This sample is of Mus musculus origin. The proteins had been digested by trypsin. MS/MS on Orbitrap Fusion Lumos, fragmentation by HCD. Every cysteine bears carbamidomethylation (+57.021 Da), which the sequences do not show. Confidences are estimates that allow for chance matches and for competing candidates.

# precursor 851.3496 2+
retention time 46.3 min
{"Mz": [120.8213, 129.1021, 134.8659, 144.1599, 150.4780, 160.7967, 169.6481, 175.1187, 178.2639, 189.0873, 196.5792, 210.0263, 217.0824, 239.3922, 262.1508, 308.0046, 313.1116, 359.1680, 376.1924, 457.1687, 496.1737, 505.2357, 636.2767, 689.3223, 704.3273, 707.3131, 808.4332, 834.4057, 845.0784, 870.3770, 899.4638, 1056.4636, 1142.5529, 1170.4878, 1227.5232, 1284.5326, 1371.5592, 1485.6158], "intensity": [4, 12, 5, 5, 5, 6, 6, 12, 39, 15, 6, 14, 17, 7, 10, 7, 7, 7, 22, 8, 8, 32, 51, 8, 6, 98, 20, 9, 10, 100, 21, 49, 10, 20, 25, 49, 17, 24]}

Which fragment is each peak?
175.1187: y1+ +R, 262.1508: y2+ +S, 376.1924: y3+ +N, 505.2357: y4+ +E, 636.2767: y5+ +M, 707.3131: y6+ +A, 870.3770: y7+ +Y, 1056.4636: y8+ +W, 1170.4878: y9+ +N, 1227.5232: y10+ +G, 1284.5326: y11+ +G, 1371.5592: y12+ +S, 1485.6158: y14+ +GG, 217.0824: b2+ +SE, 359.1680: y3-NH3+, 313.1116: b4-H2O+, 457.1687: b6-H2O+, 189.0873: a2+

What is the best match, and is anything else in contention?
SEGGSGGNWYAMENSR, probability 99%

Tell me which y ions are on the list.
y1, y2, y3, y4, y5, y6, y7, y8, y9, y10, y11, y12 and y14.